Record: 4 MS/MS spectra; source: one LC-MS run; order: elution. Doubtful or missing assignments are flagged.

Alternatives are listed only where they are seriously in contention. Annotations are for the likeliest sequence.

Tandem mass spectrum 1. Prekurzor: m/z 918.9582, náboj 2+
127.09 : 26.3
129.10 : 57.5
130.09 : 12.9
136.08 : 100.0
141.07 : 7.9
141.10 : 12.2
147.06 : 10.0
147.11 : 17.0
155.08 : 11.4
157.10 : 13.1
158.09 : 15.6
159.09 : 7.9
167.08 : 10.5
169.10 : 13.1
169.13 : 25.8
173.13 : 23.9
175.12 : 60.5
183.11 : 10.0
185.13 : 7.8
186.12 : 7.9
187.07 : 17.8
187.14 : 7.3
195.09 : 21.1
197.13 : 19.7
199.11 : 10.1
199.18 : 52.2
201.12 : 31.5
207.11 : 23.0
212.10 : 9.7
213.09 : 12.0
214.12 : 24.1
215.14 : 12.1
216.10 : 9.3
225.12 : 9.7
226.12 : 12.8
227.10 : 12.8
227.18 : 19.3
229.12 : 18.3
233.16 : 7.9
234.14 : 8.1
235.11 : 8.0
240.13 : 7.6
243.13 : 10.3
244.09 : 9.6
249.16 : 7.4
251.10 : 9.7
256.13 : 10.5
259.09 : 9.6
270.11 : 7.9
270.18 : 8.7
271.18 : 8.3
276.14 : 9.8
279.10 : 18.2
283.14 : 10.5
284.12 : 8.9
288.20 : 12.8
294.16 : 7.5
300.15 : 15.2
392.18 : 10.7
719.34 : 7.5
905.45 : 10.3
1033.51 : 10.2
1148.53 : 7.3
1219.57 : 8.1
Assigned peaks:
136.08	imm Y
158.09	y(1)-NH3
175.12	y(1)
199.18	a(2)
227.18	b(2)
244.09	int GGE
271.18	y(2)-NH3
288.20	y(2)
300.15	int DLA
392.18	int IYD
905.45	y(8)
1033.51	y(9)
1148.53	y(10)
1219.57	y(11)
First choice: LIYDLADQGGELC[Propionamide]SLR (0.35); else PDAVM[Oxidation]STTGHGRHSVLR (0.05)

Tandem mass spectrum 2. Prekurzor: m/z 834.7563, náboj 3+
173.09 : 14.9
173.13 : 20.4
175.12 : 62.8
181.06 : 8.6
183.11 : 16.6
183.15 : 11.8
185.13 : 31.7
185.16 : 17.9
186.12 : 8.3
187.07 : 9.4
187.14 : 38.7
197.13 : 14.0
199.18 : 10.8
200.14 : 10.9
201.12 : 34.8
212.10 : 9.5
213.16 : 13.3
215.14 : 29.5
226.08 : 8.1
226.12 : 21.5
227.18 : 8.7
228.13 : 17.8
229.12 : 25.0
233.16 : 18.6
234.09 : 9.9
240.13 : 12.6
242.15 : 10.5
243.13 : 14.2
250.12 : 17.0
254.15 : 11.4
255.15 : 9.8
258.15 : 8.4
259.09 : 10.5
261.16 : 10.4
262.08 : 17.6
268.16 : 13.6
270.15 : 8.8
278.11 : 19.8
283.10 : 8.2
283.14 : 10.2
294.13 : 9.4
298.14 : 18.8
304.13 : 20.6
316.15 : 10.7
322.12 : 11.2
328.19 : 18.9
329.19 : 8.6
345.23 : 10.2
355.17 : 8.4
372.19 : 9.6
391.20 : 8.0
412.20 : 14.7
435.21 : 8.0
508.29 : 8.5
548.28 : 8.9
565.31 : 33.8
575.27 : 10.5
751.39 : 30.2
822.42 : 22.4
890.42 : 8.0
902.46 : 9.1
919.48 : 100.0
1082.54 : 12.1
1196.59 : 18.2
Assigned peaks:
175.12	y(1)
185.13	b(2)
254.15	b(3)-H2O
278.11	int GYG
298.14	int LDS-H2O
316.15	int LDS
345.23	y(3)
391.20	int LNY
412.20	int PAWG
435.21	int C[Propionamide]FL
508.29	y(4)
548.28	y(5)-NH3
565.31	y(5)
575.27	b(5)-H2O
751.39	y(6)
822.42	y(7)
890.42	b(8)-H2O
902.46	y(8)-NH3
919.48	y(8)
1082.54	y(9)
1196.59	y(10)
First choice: LASC[Propionamide]FLDSLATLNYPAWGYGLR (0.35)

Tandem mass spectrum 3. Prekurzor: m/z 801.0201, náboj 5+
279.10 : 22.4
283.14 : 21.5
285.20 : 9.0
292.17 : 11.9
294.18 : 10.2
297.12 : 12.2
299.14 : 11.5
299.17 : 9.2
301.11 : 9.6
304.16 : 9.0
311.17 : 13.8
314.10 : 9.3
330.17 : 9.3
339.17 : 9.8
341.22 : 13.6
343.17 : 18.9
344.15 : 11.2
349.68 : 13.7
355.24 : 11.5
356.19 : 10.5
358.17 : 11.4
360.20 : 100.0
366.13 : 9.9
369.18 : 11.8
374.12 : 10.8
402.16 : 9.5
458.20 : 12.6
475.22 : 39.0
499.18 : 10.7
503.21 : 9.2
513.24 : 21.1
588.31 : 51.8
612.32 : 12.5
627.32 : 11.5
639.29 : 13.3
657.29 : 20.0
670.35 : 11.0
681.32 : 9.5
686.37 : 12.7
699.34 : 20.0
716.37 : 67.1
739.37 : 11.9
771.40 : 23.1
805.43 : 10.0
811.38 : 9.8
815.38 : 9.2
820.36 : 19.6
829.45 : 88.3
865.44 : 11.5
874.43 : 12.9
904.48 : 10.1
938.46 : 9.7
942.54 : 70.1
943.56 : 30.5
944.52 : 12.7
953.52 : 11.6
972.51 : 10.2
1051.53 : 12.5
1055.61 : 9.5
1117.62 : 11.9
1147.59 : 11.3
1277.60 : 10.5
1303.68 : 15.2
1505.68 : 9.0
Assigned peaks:
279.10	b(2)
299.17	int ANI
301.11	int DNA
341.22	int NIL
349.68	y(6)-H2O++
355.24	int LLQ
356.19	int LQN
360.20	y(3)
366.13	b(3)
458.20	y(4)-NH3
475.22	y(4)
588.31	y(5)
699.34	y(6)-NH3
716.37	y(6)
829.45	y(7)
942.54	y(8)
1055.61	y(9)
First choice: DYSQYYRTIEELQNKILTATVDNANILLQIDNAR at M+2 (0.80)

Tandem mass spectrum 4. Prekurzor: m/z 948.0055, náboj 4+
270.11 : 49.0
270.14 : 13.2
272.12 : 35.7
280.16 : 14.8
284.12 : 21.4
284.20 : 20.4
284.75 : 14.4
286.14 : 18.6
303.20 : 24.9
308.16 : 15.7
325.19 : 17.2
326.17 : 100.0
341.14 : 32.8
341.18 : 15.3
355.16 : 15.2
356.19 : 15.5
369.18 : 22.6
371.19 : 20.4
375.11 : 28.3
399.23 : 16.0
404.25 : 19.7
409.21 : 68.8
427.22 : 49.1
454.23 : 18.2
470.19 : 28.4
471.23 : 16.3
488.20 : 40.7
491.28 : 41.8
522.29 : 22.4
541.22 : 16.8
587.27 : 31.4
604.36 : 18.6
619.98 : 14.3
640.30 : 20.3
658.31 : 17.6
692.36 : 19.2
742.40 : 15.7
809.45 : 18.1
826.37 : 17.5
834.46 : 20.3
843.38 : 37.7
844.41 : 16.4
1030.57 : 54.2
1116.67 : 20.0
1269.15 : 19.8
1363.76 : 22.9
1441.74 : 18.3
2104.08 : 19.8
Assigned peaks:
272.12	b(3)
284.20	int AVL
286.14	int DVA
303.20	y(3)
308.16	int PVE-H2O
326.17	int PVE
355.16	b(4)-H2O
356.19	int VANA
371.19	int LGAE
375.11	int DGSD
404.25	y(4)
427.22	int PVET
470.19	b(5)-H2O
488.20	b(5)
491.28	y(5)
587.27	b(6)
604.36	y(6)
640.30	b(7)-H2O
658.31	b(7)
826.37	b(9)-NH3
834.46	y(8)
843.38	b(9)
1030.57	y(10)
1363.76	y(13)
First choice: AEATDVANAVLDGSDAILLGAETLIGLYPVETISTVGK at M+2 (0.90)
Calculated monoisotopic mass: 3785.9826 Da; Backbone bonds with an ion: 12 of 37

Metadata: Peptides were generated by digestion with trypsin. Fragmentation | HCD.